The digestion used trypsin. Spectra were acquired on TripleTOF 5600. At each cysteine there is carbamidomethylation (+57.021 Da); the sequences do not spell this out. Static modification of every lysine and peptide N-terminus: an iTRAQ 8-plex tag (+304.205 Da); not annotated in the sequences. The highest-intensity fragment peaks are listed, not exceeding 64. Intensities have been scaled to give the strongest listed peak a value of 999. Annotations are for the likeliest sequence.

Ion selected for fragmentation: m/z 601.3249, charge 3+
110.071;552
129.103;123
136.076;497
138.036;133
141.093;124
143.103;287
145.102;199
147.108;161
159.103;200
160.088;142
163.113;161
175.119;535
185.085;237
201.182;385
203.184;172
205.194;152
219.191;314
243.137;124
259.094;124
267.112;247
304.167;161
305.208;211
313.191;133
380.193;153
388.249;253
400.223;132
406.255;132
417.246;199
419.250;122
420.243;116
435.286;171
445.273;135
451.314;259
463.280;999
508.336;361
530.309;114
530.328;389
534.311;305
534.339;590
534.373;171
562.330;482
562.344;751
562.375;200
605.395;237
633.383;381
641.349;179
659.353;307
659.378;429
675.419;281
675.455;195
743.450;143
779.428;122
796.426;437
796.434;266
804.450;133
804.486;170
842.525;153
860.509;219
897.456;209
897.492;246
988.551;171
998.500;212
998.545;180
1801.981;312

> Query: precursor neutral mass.
The neutral mass is 1800.953 Da, from (m/z − 1.00728) × 3.

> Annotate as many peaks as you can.
175.119 y1; 304.167 y2; 417.246 y3; 530.328 y4; 659.378 y5; 796.434 y6; 897.492 y7; 998.545 y8; 406.255 b1; 463.280 b2; 562.344 b3; 675.419 b4; 804.486 b5; 400.223 y3-NH3; 641.349 y5-H2O; 779.428 y6-NH3; 445.273 b2-H2O; 988.551 b7-H2O; 435.286 a2; 534.339 a3; 1801.981 parent; 243.137 int LE; 267.112 int HE; 380.193 int HEI; 110.071 imm. H; 305.208 cleaved tag

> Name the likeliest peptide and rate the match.
TGVLETTHEILER (confidence 99%)

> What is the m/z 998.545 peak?
The ion y8 gives the peak at m/z 998.545; it corresponds to the last 8 residues (TTHEILER), charge 1+.

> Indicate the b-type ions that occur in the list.
b1, b2, b3, b4 and b5.

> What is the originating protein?
ATP phosphoribosyltransferase (Ahy_B04g069254, A0A444ZC22), residues 274 to 286 (other genes whose proteins hold it: 1).